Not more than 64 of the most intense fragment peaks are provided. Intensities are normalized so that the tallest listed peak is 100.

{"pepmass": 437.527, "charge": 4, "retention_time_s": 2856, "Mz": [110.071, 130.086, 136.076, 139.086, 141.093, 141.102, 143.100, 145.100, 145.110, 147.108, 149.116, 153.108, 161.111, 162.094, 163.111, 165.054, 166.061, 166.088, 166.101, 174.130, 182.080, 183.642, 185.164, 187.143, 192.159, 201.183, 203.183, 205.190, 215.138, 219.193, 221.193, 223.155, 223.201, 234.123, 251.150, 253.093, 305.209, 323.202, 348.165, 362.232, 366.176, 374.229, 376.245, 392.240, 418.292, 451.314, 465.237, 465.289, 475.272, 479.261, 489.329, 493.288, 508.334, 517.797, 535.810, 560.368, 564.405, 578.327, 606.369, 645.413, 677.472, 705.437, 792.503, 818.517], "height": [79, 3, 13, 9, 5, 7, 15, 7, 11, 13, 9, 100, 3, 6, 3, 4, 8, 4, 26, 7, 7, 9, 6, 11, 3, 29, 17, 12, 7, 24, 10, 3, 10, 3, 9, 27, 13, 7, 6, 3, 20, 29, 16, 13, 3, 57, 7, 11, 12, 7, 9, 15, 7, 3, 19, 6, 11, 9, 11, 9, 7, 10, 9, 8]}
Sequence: [iTRAQ8plex]-STLVLHDLLK[iTRAQ8plex] - very high
Mods: an iTRAQ 8-plex tag on the N-terminus and an iTRAQ 8-plex tag on K10 | Backbone bonds with an ion: 9 of 9 | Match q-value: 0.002 | Order not fixed by the main ion series: none
Identified fragments: 451.314 -> y1, 564.405 -> y2, 677.472 -> y3, 792.503 -> y4, 465.289 -> y5++, 392.240 -> b1, 493.288 -> b2, 606.369 -> b3, 705.437 -> b4, 818.517 -> b5, 535.810 -> b7++, 475.272 -> b2-H2O, 366.176 -> int LHD, 465.237 -> int VLHD, 110.071 -> immonium H, 305.209 -> intact tag

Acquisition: The peptides result from digestion with trypsin. MS/MS acquired on Q Exactive.